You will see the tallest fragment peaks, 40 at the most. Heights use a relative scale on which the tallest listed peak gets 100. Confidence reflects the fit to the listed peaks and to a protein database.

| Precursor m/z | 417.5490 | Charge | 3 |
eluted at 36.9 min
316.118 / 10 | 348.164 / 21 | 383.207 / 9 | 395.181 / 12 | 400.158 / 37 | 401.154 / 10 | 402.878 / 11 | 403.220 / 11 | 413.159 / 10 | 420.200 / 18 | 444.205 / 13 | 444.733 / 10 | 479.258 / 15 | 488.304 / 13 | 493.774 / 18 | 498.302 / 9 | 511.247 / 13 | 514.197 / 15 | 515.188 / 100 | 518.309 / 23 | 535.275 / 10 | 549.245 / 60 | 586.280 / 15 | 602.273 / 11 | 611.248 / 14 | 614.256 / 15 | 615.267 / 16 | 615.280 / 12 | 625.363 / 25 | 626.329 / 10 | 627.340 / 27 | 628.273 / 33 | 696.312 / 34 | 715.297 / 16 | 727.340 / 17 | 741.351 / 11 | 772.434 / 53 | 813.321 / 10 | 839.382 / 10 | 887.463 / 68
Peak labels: y4+ at 488.304 | y5+ at 625.363 | y6+ at 772.434 | y7+ at 887.463 | y8++ at 493.774 | internal DFH at 400.158 | internal HDIL at 479.258 | internal DFHD at 515.188
Candidate: YTVDFHDILK
Probability correct: 0.98
Competing matches: none in contention
Modifications: none | Precursor mass error: -7.3 ppm | Explained intensity: 39% | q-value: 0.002 | Precursor neutral mass: 1249.625 Da | Residues whose order the peaks leave open: Y1-T2, D7-K10

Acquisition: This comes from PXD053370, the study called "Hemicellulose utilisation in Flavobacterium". The sample originates from Flavobacterium sp. F52. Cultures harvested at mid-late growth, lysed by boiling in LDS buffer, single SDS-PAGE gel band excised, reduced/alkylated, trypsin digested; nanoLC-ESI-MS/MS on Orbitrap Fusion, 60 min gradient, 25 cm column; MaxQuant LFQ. Recorded for this sample: material: whole cells; medium: minimal A medium with glucose. Digest: trypsin. Spectra from Orbitrap Fusion.